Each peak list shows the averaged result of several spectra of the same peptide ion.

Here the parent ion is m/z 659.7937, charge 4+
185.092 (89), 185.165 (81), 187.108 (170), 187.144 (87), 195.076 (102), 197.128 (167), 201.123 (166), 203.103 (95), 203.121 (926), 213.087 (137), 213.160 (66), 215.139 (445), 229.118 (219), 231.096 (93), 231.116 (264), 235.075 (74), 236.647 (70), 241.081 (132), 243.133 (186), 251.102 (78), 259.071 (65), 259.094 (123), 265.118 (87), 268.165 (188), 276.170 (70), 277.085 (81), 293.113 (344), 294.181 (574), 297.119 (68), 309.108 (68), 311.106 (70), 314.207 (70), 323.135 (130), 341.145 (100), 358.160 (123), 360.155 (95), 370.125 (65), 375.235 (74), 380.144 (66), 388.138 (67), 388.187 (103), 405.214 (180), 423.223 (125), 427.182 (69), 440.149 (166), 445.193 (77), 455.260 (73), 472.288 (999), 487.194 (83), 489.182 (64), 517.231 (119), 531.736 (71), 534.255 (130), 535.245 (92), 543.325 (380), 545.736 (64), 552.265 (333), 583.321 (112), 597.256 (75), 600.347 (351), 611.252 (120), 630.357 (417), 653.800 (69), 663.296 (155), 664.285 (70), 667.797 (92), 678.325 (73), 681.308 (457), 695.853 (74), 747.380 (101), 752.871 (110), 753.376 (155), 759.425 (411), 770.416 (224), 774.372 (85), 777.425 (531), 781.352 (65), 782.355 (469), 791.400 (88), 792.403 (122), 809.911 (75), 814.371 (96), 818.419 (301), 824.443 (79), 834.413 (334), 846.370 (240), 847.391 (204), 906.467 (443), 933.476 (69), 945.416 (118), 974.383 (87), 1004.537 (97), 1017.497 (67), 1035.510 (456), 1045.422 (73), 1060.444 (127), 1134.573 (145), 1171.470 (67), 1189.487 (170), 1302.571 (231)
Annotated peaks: a2 (203.121), b2 (231.116), y2-H2O (276.170), y2 (294.181), LED internal (358.160), b3 (360.155), EEE-H2O internal (370.125), DYT internal (380.144), EEE internal (388.138), y3-H2O (405.214), y3 (423.223), b4-H2O (489.182), y4-H2O (534.255), y4 (552.265), b10^2+ (611.252), y5-H2O (663.296), y5-NH3 (664.285), b11^2+ (667.797), y5 (681.308), y6 (782.355), b14^2+ (846.370), y7 (945.416), y8 (1060.444), y9-H2O (1171.470), y9 (1189.487), y10 (1302.571)
Possible peptides:
1. MVEM[Oxidation]GKYDNHLLEDYTEEEFK [98%]
Modifications: oxidation on M4
Calculated monoisotopic mass: 2635.1458 Da
Matched intensity: 31%
Protein match: Ribonucleoside-diphosphate reductase 1 subunit alpha (nrdA, P00452)
Species: Escherichia coli
Stretches of unproven order: M1-V2, M4-H10, F20-K21

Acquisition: The sample was sourced from Escherichia coli. Peptide fragmentation: HCD.